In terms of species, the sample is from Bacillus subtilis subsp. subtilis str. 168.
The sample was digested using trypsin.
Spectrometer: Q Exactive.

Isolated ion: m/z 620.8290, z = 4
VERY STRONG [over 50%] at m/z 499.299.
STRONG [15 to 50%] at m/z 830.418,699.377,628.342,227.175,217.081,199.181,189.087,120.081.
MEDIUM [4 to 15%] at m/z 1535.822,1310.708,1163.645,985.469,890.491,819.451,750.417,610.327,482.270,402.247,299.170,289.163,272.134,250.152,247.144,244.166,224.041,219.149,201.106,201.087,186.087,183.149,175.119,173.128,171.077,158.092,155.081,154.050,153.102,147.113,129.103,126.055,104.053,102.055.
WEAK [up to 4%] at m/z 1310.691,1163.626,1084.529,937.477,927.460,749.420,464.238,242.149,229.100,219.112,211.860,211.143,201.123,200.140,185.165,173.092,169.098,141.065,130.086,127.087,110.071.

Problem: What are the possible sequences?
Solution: LLVDKGHTDIAFVSGPMAEPINR
Estimated probability: 99%
Next best: none

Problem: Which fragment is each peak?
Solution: 102.055 (immonium E); 104.053 (immonium M); 110.071 (immonium H); 120.081 (immonium F); 127.087 (internal GP-CO); 155.081 (internal GP); 158.092 (y1-NH3); 173.092 (internal AE-CO); 175.119 (y1); 183.149 (internal PI-CO); 189.087 (internal TD-CO); 199.181 (a2); 201.087 (internal AE); 201.106 (internal PM-CO); 211.143 (internal PI); 217.081 (internal TD); 219.112 (internal AF); 219.149 (internal FV-CO); 227.175 (b2); 229.100 (internal PM); 247.144 (internal FV); 250.152 (y4^2); 272.134 (y2-NH3); 289.163 (y2); 402.247 (y3); 464.238 (y8^2); 482.270 (y4-NH3); 499.299 (y4); 610.327 (y5-H2O); 628.342 (y5); 699.377 (y6); 830.418 (y7); 927.460 (y8); 1163.645 (b11); 1310.708 (b12); 1535.822 (b15-H2O)

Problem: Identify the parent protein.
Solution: Catabolite control protein A (ccpA, P25144), residues 172 to 194.

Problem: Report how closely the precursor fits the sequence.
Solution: Calculation gives m/z 620.8296, hence an error of -1.0 ppm.

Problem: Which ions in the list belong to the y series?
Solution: y1, y2, y3, y4, y5, y6, y7 and y8.